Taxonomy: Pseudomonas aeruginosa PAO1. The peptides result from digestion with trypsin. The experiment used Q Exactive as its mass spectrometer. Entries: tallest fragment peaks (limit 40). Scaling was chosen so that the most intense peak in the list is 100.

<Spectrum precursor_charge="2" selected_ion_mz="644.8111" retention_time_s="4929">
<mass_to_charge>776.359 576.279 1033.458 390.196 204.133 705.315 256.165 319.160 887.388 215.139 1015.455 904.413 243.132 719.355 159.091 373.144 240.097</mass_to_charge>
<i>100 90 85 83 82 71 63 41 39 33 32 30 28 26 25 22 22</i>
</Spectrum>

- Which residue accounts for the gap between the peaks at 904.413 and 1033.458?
  It works out to 129.045, which fits glutamate (E) (residue mass 129.043).

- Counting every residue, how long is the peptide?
  12 residues long.

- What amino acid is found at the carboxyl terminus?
  Lysine (K).

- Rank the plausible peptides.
  AALEQAEWADGK
Reliability: confident, 99%

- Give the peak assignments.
  159.091 (W immonium); 204.133 (y2); 215.139 (internal LE-CO); 243.132 (internal LE); 256.165 (b3); 319.160 (y3); 390.196 (y4); 576.279 (y5); 705.315 (y6); 776.359 (y7); 887.388 (y8-NH3); 904.413 (y8); 1015.455 (y9-H2O); 1033.458 (y9)

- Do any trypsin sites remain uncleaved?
  There are none.

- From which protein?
  PKHD-type hydroxylase PiuC (piuC, Q9HVQ7), residues 19 to 30.

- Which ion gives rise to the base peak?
  m/z 776.359 = y7; the last 7 residues (AEWADGK), charge 1+.